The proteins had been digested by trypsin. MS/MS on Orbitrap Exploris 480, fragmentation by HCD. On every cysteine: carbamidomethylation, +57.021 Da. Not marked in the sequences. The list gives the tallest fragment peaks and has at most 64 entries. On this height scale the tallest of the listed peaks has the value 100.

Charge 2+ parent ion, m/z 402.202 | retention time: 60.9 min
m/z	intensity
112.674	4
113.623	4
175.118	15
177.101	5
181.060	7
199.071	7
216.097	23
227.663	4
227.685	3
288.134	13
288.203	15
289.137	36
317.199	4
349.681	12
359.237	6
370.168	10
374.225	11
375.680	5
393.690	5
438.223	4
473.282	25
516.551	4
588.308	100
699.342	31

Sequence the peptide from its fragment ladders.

In neutral form, the 2+ precursor at m/z 402.202 has a mass of 802.389 Da.

y ions: C-terminus first, starting mass water plus a proton (19.018):
y1 175.118: +156.100 = R
y2 288.203: +113.085 = L/I
y3 359.237: +71.034 = A
y4 473.282: +114.045 = N
y5 588.308: +115.026 = D
Subtract the last y ion from the whole peptide (MH+): 215.09 = perhaps N + T, or Q + S (order unknown)

Result: {215.09}DNALR, incomplete where a mass is shown. L is written for L/I.

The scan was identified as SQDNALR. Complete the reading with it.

- SQ: calculated 215.091, observed 215.09
Peptide mass: 802.393 Da (calculated).

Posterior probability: 0.99
Peak annotations: 588.31 [y5]; 699.34 [y6-NH3]; 473.28 [y4]; 216.10 [b2]; 175.12 [y1]; 288.20 [y2]; 349.68 [y6-H2O^2+]; 199.07 [b2-NH3]; 359.24 [y3]; 393.69 [p-NH3^2+]